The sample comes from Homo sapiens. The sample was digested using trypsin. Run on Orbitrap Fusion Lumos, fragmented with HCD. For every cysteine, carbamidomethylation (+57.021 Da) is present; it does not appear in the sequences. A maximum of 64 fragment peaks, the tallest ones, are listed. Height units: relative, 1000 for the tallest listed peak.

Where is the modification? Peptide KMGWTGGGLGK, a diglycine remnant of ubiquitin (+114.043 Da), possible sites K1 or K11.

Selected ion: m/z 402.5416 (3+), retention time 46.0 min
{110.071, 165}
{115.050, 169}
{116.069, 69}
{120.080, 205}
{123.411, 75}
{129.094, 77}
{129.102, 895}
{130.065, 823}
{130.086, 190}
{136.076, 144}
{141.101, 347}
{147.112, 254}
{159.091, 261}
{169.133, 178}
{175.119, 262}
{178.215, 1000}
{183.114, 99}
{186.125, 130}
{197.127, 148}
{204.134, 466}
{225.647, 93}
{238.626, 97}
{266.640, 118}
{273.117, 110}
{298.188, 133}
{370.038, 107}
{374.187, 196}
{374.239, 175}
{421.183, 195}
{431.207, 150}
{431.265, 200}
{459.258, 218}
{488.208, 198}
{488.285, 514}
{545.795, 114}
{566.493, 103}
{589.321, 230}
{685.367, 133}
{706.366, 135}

Evidence: y1 at 147.112, y2 at 204.134 and y7 at 589.321. Fits K1. Does not fit K11. The residue carrying it is K1: K[GG]MGWTGGGLGK.

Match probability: 99%
Fragment assignments: 129.102 y1-H2O, 130.086 y1-NH3, 147.112 y1, 159.091 Imm-W, 186.125 y2-H2O, 204.134 y2, 273.117 int. TGGG, 374.187 b2, 374.239 y4, 431.207 b3, 431.265 y5, 488.285 y6, 589.321 y7